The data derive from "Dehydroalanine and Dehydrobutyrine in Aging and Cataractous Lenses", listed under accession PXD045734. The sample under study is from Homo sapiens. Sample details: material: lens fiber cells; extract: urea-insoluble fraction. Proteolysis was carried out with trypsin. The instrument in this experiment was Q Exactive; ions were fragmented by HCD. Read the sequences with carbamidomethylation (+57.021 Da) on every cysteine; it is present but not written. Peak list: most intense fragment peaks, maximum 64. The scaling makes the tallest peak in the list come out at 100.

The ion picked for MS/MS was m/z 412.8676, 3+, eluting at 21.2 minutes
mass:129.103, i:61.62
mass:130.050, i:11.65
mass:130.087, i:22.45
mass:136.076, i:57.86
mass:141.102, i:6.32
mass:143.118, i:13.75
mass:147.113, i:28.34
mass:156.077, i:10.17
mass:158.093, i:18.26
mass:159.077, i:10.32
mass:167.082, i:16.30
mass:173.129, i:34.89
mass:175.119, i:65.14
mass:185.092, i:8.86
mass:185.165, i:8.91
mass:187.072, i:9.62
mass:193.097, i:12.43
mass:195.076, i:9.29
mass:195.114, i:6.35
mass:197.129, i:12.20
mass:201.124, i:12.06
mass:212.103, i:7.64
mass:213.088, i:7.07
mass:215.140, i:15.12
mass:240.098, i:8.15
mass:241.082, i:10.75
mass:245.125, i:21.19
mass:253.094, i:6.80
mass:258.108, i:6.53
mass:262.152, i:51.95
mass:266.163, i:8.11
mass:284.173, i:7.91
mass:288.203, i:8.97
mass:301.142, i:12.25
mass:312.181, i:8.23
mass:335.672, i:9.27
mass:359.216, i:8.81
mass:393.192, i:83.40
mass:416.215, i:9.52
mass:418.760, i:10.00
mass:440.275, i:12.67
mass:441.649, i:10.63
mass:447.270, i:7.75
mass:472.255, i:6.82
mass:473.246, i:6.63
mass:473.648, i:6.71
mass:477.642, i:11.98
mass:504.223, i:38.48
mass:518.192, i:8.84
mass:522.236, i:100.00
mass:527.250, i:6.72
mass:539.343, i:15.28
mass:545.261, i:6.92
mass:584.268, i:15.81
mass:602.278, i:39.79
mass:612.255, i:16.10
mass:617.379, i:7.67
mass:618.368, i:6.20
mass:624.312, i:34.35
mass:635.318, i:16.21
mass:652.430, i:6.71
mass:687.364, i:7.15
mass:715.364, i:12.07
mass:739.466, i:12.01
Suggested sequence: KSAEQ(+0.98)GLEMSR 0.99
PTMs: deamidation on Q5
Molecular formula: C49H85N15O20S
Bond coverage: 7 of 10
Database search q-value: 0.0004
Organism: Homo sapiens
Measured neutral mass: 1235.581 Da
Order taken from the database: K1-E4
Peak assignments: y(4) 522.236 | y(3) 393.192 | y(1) 175.119 | y(2) 262.152 | b(6) 602.278 | y(4)-H2O 504.223 | y(2)-NH3 245.125 | y(1)-NH3 158.093 | y(5) 635.318 | b(6)-H2O 584.268 | b(7) 715.364 | SA internal 159.077 | Q(+0.98)G internal 187.072 | b(4) 416.215 | a(7) 687.364 | b(5) 545.261 | b(5)-H2O 527.250